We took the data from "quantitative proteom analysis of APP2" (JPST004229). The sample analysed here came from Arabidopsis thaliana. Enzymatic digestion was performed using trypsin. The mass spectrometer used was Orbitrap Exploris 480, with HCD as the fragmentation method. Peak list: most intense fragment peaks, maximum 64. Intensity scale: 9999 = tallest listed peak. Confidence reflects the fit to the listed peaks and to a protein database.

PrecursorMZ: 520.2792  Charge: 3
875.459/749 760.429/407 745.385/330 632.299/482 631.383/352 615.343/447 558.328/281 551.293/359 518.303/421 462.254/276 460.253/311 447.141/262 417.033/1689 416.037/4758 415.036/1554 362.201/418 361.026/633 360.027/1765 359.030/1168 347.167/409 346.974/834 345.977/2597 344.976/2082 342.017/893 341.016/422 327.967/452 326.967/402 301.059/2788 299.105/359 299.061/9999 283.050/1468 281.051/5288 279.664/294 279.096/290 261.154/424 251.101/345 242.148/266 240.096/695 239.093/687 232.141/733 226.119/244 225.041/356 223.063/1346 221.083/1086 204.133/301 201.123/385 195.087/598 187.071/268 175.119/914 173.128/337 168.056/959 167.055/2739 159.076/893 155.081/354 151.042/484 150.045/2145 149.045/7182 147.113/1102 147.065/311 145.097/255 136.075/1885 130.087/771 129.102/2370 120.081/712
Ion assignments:
- y1+, 147.113
- y2+, 261.154
- y3+, 362.201
- y5+, 558.328
- y5++, 279.664
- y6+, 615.343
- b5+, 632.299
- b6+, 745.385
- y1-H2O+, 129.102
- y1-NH3+, 130.087
- b4-H2O++, 226.119
- imm(Y), 136.075
Possible sequences:
  NEKPYLAQGPVTNK 90%
Formula: C69H111N19O22; Monoisotopic mass: 1557.8151 Da; Precursor mass error: +0.4 ppm; Intensity explained: 12%; Bond coverage: 7 of 13; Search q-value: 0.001; Observed mass: 1557.816 Da; Order not fixed by the main ion series: N1-Y5, A7-Q8, P10-V11